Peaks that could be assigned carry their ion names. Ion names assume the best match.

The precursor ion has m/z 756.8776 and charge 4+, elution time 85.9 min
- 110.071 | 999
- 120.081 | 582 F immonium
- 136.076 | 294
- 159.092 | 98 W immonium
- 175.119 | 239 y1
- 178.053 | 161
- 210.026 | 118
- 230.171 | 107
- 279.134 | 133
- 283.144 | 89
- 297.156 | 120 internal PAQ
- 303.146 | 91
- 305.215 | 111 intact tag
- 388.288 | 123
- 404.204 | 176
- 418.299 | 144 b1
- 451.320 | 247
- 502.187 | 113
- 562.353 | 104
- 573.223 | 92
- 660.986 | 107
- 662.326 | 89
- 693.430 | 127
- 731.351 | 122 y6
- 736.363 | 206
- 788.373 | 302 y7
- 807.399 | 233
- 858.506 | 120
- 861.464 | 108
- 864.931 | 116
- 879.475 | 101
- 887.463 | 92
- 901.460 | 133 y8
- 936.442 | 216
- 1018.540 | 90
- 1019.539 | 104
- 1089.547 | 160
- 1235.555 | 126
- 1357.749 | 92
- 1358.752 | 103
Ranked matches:
  (tmtpro)-ITGTNAEVM(ox)PAQWEFQIGPC(cam)EGIR 0.60
Precursor neutral mass: 3023.481 Da

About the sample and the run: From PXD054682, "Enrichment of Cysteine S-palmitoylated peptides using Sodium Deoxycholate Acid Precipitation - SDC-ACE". Species listed for the study: Acyrthosiphon pisum and Mus musculus. Carbonate membrane enrichment, NEM blocking of free cysteines, Lys-C/trypsin digestion, TMTpro labelling, SDC acid precipitation, DTT de-palmitoylation and iodoacetamide alkylation, high-pH RP fractionation into 20 fractions; nanoLC C18, Orbitrap Exploris 480, HCD. Sample details: material: tissue membrane protein fraction (pooled TMT mix of six tissues); tmt channels: kidney, heart, brain, liver, brown adipose tissue, white adipose tissue (2 replicates each), tissue mixture; extract: SDC-ACE enriched de-palmitoylated peptides; method: TMTpro labelling, high pH RP fractionation, Orbitrap Exploris 480, HCD; fraction: high pH fraction 04. The digesting enzyme was trypsin. The spectra were recorded with HCD fragmentation.